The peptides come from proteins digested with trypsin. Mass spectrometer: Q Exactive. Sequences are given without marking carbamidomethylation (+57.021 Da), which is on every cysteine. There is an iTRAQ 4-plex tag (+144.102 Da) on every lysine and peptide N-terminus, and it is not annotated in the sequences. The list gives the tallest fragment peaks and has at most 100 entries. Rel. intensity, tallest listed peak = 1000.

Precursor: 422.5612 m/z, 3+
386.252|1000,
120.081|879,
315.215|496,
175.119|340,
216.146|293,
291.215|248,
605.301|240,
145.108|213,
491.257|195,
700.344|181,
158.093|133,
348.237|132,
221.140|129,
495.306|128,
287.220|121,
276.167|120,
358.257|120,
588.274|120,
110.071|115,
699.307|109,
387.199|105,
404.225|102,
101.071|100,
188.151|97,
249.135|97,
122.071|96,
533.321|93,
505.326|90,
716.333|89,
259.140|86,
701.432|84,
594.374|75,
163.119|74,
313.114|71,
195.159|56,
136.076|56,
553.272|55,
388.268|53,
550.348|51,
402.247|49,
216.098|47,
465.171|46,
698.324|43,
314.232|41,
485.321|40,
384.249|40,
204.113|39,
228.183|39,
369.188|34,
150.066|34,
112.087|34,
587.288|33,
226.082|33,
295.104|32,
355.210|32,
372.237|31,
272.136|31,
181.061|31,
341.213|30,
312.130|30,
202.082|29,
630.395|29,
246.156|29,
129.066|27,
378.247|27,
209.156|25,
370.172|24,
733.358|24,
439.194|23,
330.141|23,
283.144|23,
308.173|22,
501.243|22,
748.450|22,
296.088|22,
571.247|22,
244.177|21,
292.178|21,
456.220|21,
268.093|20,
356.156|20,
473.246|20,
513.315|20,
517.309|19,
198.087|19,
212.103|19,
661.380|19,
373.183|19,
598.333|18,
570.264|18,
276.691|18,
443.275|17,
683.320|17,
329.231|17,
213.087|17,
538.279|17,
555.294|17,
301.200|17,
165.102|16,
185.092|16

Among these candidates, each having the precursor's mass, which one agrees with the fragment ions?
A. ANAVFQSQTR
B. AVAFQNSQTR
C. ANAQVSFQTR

It's B: AVAFQNSQTR. Looking at matched b and y ions, we get 5 for A, 11 for B and 4 for C.

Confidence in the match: 99%
Marked peaks: 386.252: b3 | 120.081: immonium F | 315.215: b2 | 175.119: y1 | 216.146: b1 | 605.301: y5 | 145.108: cleaved tag | 491.257: y4 | 158.093: y1-NH3 | 287.220: a2 | 276.167: y2 | 358.257: a3 | 588.274: y5-NH3 | 387.199: y3-NH3 | 404.225: y3 | 101.071: immonium Q | 188.151: a1 | 533.321: b4 | 505.326: a4 | 716.333: y6-NH3 | 259.140: y2-NH3 | 216.098: int. SQ | 112.087: immonium R-NH3 | 587.288: y5-H2O | 312.130: int. QNS-H2O | 202.082: int. NS | 733.358: y6 | 330.141: int. QNS | 473.246: y4-H2O | 198.087: int. SQ-H2O | 661.380: b5